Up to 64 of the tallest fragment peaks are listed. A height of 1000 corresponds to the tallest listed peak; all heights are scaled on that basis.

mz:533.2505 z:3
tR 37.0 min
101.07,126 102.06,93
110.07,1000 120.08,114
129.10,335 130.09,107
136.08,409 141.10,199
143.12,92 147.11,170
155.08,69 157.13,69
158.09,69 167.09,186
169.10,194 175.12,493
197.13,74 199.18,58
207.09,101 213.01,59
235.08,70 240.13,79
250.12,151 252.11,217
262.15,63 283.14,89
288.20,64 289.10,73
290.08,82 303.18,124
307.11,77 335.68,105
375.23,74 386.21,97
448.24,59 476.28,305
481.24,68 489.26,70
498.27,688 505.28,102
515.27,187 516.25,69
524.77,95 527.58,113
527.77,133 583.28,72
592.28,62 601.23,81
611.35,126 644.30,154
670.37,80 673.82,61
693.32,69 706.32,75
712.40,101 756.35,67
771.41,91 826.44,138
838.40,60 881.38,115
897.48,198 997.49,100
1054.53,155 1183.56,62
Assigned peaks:
ion	m/z
y1	175.12
y2	288.20
y3	375.23
y4	476.28
y5	670.37
y5++	335.68
y6	771.41
y6++	386.21
y8	997.49
y9	1054.53
y9++	527.77
y10	1183.56
y10++	592.28
y11++	673.82
b2	252.11
b5	601.23
y1-NH3	158.09
y10-H2O++	583.28
b2-NH3	235.08
prec-NH3+++	527.58
internal GP	155.08
imm(E)	102.06
imm(H)	110.07
imm(Y)	136.08
Matches: {"HNYEGPETH[+57.0215]TSLR": "90%"}
Modified residues: carbamidomethylation on H9
Error: +1.0 ppm
Backbone bonds with an ion: 10 of 12
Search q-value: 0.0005
Order taken from the database: H1-N2, P6-E7

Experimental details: This one is from Mus musculus. The enzyme used for digestion was trypsin.